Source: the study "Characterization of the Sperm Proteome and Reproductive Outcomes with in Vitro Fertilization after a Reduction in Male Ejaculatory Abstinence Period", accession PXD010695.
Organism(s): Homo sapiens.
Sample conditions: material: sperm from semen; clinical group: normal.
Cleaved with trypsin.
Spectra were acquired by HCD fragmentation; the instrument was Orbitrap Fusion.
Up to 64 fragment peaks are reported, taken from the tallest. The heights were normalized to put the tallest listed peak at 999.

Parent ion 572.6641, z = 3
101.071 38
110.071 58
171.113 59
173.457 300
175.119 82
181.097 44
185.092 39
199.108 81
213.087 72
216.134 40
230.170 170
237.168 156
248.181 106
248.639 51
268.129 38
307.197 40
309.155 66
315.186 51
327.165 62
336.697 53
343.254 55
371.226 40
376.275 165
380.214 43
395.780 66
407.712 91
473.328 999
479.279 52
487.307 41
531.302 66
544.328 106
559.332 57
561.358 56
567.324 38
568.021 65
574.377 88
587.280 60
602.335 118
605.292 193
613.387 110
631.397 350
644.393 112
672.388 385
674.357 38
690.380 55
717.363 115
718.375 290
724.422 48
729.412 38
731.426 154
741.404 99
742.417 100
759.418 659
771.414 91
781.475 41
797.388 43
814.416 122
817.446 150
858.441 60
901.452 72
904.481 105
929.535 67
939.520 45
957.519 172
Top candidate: [TMT6plex]-LGSGQSPTQGTPK[TMT6plex]
Certainty: 99%
Modifications: a TMT 6/10/11-plex tag on the N-terminus and a TMT 6/10/11-plex tag on K13
Calculated monoisotopic mass: 1714.9619 Da
Mass error: +5.0 ppm
Explained intensity: 58%
Protein match: Leucine-rich repeat-containing protein 71 (LRRC71, Q8N4P6)
Protein positions: 391-403
Observed mass: 1714.970 Da
Stretches of unproven order: G2-S3, P7-T8
Ion assignments:
101.071 38 imm. Q
110.071 58 none
171.113 59 int(PT-CO)
173.457 300 none
175.119 82 none
181.097 44 int(PT-H2O)
185.092 39 int(SP)
199.108 81 int(PT)
213.087 72 none
216.134 40 none
230.170 170 cleaved tag
237.168 156 y2++
248.181 106 none
248.639 51 none
268.129 38 none
307.197 40 y4-H2O++
309.155 66 int(PTQ-H2O)
315.186 51 none
327.165 62 int(PTQ)
336.697 53 none
343.254 55 b1+
371.226 40 y5-H2O++
376.275 165 y1+
380.214 43 none
395.780 66 none
407.712 91 none
473.328 999 y2+
479.279 52 y7++
487.307 41 b3+
531.302 66 none
544.328 106 b4+
559.332 57 none
561.358 56 none
567.324 38 none
568.021 65 none
574.377 88 y3+
587.280 60 none
602.335 118 none
605.292 193 none
613.387 110 y4-H2O+
631.397 350 y4+
644.393 112 a5+
672.388 385 b5+
674.357 38 none
690.380 55 none
717.363 115 none
718.375 290 none
724.422 48 none
729.412 38 none
731.426 154 a6+
741.404 99 b6-H2O+
742.417 100 none
759.418 659 b6+
771.414 91 none
781.475 41 none
797.388 43 none
814.416 122 none
817.446 150 none
858.441 60 none
901.452 72 none
904.481 105 none
929.535 67 none
939.520 45 none
957.519 172 b8+